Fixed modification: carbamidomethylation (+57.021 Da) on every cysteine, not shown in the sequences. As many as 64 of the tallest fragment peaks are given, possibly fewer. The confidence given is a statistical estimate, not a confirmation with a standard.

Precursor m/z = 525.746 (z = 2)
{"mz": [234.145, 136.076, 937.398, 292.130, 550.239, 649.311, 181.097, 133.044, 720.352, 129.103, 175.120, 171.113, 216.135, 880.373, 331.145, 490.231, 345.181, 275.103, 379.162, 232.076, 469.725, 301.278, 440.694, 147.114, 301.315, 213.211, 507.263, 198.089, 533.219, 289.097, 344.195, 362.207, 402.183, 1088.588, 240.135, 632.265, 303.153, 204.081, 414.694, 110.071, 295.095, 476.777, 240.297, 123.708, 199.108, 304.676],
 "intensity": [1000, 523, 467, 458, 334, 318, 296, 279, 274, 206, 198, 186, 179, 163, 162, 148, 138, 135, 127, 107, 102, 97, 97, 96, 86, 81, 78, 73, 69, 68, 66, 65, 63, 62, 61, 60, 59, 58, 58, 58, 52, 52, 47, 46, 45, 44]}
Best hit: IGCAVNTCR (confident)
Chemical formula: C40H71N15O14S2
Monoisotopic mass: 1049.4746 Da
Cleavages seen: 6 of 8
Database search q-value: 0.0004
Species: Homo sapiens
Order taken from the database: N6-C8
Matched peaks: 133.044 is C(cam) immonium; 171.113 is b2; 175.120 is y1; 289.097 is GCA internal; 303.153 is a3; 331.145 is b3; 402.183 is b4; 440.694 is y7²⁺; 533.219 is y4-NH3; 550.239 is y4; 649.311 is y5; 720.352 is y6; 880.373 is y7; 937.398 is y8

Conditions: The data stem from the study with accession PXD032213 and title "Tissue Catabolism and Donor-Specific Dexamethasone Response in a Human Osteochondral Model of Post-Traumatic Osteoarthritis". The sample under study is from Homo sapiens. Sample conditions: material: articular cartilage; clinical group: normal (Collins grade 0-1); treatment: no treatment; time: 21 days culture; medium: low-glucose phenol red-free DMEM. The proteins were cleaved with trypsin. The fragmentation method was HCD, and the measurements were made on Q Exactive HF-X.